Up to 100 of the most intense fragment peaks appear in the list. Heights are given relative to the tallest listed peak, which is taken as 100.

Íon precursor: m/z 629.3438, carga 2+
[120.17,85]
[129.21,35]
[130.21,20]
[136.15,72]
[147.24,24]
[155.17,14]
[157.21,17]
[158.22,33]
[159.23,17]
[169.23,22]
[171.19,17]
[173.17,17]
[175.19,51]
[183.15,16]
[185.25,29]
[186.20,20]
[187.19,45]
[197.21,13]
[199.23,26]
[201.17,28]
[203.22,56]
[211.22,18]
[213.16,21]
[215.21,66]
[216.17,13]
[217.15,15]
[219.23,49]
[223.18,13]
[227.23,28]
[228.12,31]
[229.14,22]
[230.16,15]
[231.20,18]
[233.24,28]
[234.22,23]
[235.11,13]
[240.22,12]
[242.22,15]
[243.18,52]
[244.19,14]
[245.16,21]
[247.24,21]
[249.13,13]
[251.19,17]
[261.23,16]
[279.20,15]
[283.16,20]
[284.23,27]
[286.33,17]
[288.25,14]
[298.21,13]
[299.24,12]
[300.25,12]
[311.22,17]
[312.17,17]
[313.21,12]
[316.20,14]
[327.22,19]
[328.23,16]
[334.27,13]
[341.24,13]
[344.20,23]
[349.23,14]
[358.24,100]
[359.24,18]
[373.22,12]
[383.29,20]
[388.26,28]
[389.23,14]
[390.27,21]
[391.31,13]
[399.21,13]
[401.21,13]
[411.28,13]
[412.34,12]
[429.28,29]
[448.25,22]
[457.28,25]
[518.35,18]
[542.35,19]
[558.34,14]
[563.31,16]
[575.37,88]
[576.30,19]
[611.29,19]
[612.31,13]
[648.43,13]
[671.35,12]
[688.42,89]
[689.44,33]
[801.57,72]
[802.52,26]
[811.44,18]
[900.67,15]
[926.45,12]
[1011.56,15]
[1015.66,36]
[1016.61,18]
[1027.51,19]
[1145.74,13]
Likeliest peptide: LEDVILGQGSAR, probability 99%
Molecular formula: C53H92N16O19 | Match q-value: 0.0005 | Stretches of unproven order: L1-E2, G9-A11
Marked peaks:
y(1) 175.19
y(4) 390.27
y(5) 518.35
y(6) 575.37
y(6)++ 288.25
y(7) 688.42
y(8) 801.57
y(9) 900.67
y(10) 1015.66
b(2) 243.18
b(3) 358.24
b(4) 457.28
y(1)-H2O 157.21
y(2)-H2O 228.12
y(3)-NH3 316.20
y(4)-NH3 373.22
y(6)-NH3 558.34
a(2) 215.21
a(4) 429.28
a(5) 542.35
b(3) isotope 359.24
y(6) isotope 576.30
y(7) isotope 689.44
y(8) isotope 802.52
y(10) isotope 1016.61

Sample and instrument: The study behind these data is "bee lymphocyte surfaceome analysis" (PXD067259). Material from Apis mellifera was analysed. Protein cleavage by trypsin. Fragmentation by HCD; spectra measured on Orbitrap Exploris 240. Low-resolution MS/MS; allow 0.5 m/z on fragment masses.